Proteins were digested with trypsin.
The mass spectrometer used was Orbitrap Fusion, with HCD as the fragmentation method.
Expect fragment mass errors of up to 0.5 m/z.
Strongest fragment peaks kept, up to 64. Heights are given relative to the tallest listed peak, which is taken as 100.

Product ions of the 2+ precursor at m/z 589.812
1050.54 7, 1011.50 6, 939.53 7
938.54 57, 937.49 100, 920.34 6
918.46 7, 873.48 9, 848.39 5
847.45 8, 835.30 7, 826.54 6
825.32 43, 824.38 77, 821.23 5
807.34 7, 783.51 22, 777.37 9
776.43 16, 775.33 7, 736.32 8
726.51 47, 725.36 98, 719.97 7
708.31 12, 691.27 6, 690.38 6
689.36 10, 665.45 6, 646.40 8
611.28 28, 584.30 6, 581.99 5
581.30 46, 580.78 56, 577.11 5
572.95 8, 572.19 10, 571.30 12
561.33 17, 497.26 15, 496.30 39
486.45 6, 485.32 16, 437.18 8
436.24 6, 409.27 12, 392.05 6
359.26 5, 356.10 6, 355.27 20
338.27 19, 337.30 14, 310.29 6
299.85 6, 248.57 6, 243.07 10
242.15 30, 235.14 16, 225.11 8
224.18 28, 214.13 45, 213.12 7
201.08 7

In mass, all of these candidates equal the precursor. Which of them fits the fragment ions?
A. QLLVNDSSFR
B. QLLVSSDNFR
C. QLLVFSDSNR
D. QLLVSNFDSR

A, that is, QLLVNDSSFR. Matched fragment ions of the b and y series: 9 for A, 7 for B, 6 for C and 6 for D.

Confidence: firm
Fragment ions:
* 409.27 = y3
* 496.30 = y4
* 611.28 = y5
* 725.36 = y6
* 824.38 = y7
* 937.49 = y8
* 1050.54 = y9
* 242.15 = b2
* 355.27 = b3
* 708.31 = y6-NH3
* 807.34 = y7-NH3
* 224.18 = b2-H2O
* 337.30 = b3-H2O
* 338.27 = b3-NH3
* 436.24 = b4-H2O
* 437.18 = b4-NH3
* 665.45 = b6-H2O
* 214.13 = a2
* 580.78 = p-H2O++
* 356.10 = b3 isotope
* 497.26 = y4 isotope
* 726.51 = y6 isotope
* 825.32 = y7 isotope
* 938.54 = y8 isotope